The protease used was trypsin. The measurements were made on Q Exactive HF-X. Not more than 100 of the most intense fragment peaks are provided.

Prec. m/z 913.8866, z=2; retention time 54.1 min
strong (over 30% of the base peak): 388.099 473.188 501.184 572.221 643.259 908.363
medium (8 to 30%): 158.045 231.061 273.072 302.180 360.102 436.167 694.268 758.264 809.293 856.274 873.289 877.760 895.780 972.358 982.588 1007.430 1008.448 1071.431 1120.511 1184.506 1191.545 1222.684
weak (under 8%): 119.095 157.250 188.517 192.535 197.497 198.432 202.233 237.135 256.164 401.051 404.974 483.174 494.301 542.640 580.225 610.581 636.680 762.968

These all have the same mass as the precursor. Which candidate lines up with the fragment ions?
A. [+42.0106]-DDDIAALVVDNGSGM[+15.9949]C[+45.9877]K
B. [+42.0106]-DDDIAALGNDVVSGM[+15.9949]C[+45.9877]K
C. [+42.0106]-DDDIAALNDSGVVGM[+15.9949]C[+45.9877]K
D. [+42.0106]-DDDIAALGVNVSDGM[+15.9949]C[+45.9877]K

Candidate A: [+42.0106]-DDDIAALVVDNGSGM[+15.9949]C[+45.9877]K. b and y ions that find a matching peak: 11 for A, 8 for B, 8 for C and 8 for D.

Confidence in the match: 99%
Ions assigned: 158.045: b1; 231.061: internal-DD; 256.164: internal-IAA; 273.072: b2; 360.102: a3; 388.099: b3; 436.167: y4-CH4SO; 473.188: a4; 483.174: b4-H2O; 501.184: b4; 572.221: b5; 580.225: y6-CH4SO; 643.259: b6; 694.268: y7-CH4SO; 758.264: y7; 809.293: y8-CH4SO; 856.274: y8-NH3; 873.289: y8; 908.363: y9-CH4SO; 972.358: y9; 1007.430: y10-CH4SO; 1071.431: y10; 1120.511: y11-CH4SO; 1184.506: y11; 1191.545: y12-CH4SO